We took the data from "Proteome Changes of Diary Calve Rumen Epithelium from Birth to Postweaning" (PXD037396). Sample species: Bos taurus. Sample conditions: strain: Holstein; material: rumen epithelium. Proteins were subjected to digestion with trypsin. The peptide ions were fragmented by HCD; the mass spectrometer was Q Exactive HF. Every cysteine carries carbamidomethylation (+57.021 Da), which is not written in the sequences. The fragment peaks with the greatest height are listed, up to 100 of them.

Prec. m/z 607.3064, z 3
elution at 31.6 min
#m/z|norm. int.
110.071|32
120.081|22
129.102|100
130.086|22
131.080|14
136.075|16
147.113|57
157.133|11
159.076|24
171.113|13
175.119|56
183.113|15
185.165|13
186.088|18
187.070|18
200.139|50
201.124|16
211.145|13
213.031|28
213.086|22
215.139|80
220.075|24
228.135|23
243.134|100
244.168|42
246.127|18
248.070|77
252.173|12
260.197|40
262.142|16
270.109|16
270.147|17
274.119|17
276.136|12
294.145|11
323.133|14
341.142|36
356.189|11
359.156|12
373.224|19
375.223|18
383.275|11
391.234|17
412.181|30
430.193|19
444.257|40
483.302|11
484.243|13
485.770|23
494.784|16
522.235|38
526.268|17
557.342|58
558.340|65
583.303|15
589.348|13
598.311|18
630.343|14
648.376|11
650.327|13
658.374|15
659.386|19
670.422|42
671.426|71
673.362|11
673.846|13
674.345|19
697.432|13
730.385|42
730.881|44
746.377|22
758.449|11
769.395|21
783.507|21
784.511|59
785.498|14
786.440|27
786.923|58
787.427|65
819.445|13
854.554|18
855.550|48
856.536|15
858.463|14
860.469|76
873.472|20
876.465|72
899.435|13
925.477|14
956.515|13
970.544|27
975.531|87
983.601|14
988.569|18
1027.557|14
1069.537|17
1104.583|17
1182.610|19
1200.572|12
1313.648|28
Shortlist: {"SCILRPGGSEDASVMLK": "high"}
Mods: only the fixed ones; Chemical formula: C75H130N22O26S2; Bonds covered: 8 of 16; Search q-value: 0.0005; Protein match: Thimet oligopeptidase (THOP1, Q1JPJ8); Residues: 643-659; Organism: Bos taurus; Measured neutral mass: 1818.897 Da; Residues the ladder does not order: S1-C2, P6-D11, A12-V14
Fragment ions: y1 147.113, y2 260.197, y3 391.234, y6 648.376, y13 2+ 673.846, y14 2+ 730.385, y15 2+ 786.923, b2 248.070, b5 630.343, y1-H2O 129.102, y1-NH3 130.086, y3-H2O 373.224, y7-NH3 746.377, a2 220.075, y13 2+ 13C 674.345, y14 2+ 13C 730.881, y15 2+ 13C 787.427
Likely co-fragmented peptide: ETQALILAPTR (2+), giving y1 175.119, b3 359.156, b4 430.193, y4 444.257, y5 557.342, y6 670.422, y7 783.507